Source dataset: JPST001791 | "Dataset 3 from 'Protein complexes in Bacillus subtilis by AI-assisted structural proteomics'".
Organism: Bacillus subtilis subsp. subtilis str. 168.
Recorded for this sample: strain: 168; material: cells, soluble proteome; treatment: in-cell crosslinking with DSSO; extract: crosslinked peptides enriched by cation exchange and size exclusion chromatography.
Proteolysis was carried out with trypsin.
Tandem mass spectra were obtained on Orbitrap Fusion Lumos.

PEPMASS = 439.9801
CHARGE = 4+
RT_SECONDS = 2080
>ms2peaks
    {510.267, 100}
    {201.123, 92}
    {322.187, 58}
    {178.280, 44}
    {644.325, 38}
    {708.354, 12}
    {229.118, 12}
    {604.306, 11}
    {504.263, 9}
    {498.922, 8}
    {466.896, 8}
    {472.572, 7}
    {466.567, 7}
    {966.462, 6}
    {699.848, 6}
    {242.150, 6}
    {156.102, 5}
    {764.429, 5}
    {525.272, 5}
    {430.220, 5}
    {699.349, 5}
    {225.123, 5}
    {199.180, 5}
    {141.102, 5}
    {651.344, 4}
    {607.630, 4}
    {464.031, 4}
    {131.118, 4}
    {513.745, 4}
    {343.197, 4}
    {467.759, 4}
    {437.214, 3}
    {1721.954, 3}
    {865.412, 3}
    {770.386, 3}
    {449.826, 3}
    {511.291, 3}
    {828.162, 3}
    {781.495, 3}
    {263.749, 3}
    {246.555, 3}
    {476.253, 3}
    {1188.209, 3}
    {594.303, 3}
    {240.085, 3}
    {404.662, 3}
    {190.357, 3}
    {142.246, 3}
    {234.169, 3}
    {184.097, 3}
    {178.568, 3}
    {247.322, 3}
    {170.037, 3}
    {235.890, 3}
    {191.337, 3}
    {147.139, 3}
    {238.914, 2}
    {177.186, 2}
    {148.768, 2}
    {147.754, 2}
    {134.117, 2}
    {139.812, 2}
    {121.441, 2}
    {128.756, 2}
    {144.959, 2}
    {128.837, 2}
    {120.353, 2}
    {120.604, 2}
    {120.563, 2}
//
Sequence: DILQTHDREVIDFR
Estimated confidence: 0.99
Molecular formula: C76H121N23O25; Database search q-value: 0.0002; Organism: Bacillus subtilis; Measured neutral mass: 1755.891 Da; Order taken from the database: D1-I2, T5-H6, R8-V10, F13-R14
Fragment annotation: 510.267: y12^3+, 201.123: a2, 322.187: y2, 644.325: y10^2+, 229.118: b2, 604.306: b10^2+, 472.572: y11^3+, 699.848: y11-17^2+, 242.150: internal-LQ, 525.272: y8^2+, 699.349: y11-18^2+, 343.197: internal-LQT, 467.759: y7^2+, 437.214: y3